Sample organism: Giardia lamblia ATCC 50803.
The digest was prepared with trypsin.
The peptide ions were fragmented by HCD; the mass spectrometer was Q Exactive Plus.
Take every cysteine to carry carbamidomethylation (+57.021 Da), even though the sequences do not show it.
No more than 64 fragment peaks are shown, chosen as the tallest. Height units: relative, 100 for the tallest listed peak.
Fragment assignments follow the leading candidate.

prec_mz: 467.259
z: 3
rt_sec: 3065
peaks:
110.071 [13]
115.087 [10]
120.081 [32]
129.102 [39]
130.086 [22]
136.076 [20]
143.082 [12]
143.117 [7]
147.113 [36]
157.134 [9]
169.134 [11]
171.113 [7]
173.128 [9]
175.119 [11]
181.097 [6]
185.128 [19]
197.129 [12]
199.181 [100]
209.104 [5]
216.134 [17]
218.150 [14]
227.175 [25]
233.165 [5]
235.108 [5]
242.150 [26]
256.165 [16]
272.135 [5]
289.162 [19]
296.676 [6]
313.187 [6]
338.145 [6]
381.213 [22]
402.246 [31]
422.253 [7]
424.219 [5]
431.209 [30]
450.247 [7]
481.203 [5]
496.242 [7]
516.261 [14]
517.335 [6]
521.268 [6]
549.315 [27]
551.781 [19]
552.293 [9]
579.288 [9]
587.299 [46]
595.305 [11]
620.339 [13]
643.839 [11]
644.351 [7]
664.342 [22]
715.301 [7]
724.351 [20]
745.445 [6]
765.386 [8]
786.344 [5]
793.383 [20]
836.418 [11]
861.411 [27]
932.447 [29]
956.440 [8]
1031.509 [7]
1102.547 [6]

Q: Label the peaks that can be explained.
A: 147.113 (y1+), 218.150 (y2+), 381.213 (y3+), 496.242 (y4+), 595.305 (y5+), 724.351 (y6+), 861.411 (y7+), 431.209 (y7++), 932.447 (y8+), 1031.509 (y9+), 516.261 (y9++), 1102.547 (y10+), 551.781 (y10++), 587.299 (y11++), 643.839 (y12++), 227.175 (b2+), 129.102 (y1-H2O+), 130.086 (y1-NH3+), 199.181 (a2+), 115.087 (internal AA-CO), 143.082 (internal AA), 143.117 (internal AV-CO), 157.134 (internal LA-CO), 171.113 (internal AV), 185.128 (internal LA), 209.104 (internal AH), 235.108 (internal YA), 242.150 (internal AAV), 256.165 (internal LAA), 313.187 (internal AAVA), 338.145 (internal AHE), 481.203 (internal HEVD), 110.071 (imm(H)), 136.076 (imm(Y))

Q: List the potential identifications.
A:
1. ILAAVAHEVDYAK - 99%

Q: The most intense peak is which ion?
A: The signal at m/z 199.181 is annotated a2+: the first 2 residues (IL), charge 1+, minus CO.